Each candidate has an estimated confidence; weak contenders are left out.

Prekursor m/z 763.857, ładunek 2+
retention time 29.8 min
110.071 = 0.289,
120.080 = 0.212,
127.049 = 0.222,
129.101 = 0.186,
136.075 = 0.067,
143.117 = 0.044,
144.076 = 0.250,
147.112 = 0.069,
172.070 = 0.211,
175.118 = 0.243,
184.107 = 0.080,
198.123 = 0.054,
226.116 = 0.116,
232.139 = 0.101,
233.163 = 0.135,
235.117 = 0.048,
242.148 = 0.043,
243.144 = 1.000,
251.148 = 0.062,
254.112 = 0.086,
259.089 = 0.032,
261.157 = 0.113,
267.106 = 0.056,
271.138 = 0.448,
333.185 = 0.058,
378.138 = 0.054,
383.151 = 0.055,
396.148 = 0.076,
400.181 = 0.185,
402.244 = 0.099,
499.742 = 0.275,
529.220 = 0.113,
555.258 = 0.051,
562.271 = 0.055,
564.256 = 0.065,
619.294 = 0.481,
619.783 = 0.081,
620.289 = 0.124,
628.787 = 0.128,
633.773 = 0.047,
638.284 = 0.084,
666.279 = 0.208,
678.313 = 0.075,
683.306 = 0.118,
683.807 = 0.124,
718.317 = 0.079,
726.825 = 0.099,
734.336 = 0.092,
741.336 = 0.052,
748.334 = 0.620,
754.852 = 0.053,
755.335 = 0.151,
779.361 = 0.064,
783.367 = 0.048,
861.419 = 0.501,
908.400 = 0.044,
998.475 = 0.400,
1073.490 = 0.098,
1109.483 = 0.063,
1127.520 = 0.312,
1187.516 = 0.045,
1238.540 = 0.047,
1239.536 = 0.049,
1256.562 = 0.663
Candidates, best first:
#1 (+57.02)-NVEEHLEGC(+57.02)GLGR	75%
Neutral mass: 1525.699 Da
Ion assignments: 110.071 = immonium H | 144.076 = a1 | 172.070 = b1 | 175.118 = y1 | 232.139 = y2 | 243.144 = a2 | 251.148 = int HL | 254.112 = b2-NH3 | 259.089 = int EE | 267.106 = int EH | 271.138 = b2 | 378.138 = int EEH-H2O | 383.151 = b3-NH3 | 396.148 = int EEH | 400.181 = b3 | 402.244 = y4 | 499.742 = y9²⁺ | 529.220 = b4 | 555.258 = y10-H2O²⁺ | 562.271 = y5 | 564.256 = y10²⁺ | 619.294 = y6 | 619.783 = y11-H2O²⁺ | 620.289 = y11-H2O²⁺ iso1 | 628.787 = y11²⁺ | 638.284 = a5 | 666.279 = b5 | 678.313 = y12²⁺ | 748.334 = y7 | 754.852 = precursor-H2O²⁺ | 755.335 = precursor-NH3²⁺ | 779.361 = b6 | 861.419 = y8 | 908.400 = b7 | 998.475 = y9 | 1127.520 = y10 | 1238.540 = y11-H2O | 1239.536 = y11-NH3 | 1256.562 = y11

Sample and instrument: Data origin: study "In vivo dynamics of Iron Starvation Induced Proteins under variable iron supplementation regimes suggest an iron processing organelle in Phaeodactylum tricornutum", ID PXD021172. Sample: Phaeodactylum tricornutum. Conditions of this sample: material: cells. The enzyme used for digestion was trypsin. Instrument: Q Exactive Plus.